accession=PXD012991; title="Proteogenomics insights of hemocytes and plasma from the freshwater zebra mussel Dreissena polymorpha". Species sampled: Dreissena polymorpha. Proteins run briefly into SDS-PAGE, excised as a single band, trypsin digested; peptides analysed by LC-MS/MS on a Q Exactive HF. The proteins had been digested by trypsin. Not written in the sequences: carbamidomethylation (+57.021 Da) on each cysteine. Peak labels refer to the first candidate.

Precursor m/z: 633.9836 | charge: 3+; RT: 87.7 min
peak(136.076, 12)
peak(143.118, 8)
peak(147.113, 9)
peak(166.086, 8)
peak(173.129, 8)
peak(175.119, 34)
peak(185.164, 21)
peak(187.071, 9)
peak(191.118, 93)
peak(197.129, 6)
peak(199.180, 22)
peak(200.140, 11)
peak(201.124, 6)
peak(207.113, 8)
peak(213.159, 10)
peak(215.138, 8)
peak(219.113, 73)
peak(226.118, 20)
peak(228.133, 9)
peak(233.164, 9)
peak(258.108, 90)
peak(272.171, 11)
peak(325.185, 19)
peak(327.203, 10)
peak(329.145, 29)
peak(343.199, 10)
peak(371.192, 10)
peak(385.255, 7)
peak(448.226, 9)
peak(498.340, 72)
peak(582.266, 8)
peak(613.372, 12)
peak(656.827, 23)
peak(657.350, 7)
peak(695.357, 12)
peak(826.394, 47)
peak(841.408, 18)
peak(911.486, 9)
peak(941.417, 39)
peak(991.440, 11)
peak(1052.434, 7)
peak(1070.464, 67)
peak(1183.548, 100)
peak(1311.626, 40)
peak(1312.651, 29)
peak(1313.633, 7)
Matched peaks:
y1 +F: 166.086
y4 +REM: 582.266
y5 +L: 695.357
y6 +M: 826.394
y7 +D: 941.417
y8 +E: 1070.464
y9 +L: 1183.548
y10 +K: 1311.626
y14++: 841.408
b2 +FA: 219.113
a2: 191.118
int AD: 187.071
int AAD: 258.108
int AADA: 329.145
int ADAI: 371.192
Likeliest peptide: FAADAIKLEDMLREMF - very high, 99%
PTMs: none
Calculated mass: 1898.9270 Da
Precursor mass error: +1.0 ppm
Share of listed intensity explained: 59%
Bond coverage: 9 of 15
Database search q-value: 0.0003
Protein match: Transaldolase (DPMN_053772, A0A9D4HP54)
Location: 314-329
Observed mass: 1898.929 Da
Residues the ladder does not order: F1-A2, A3-I6, R13-M15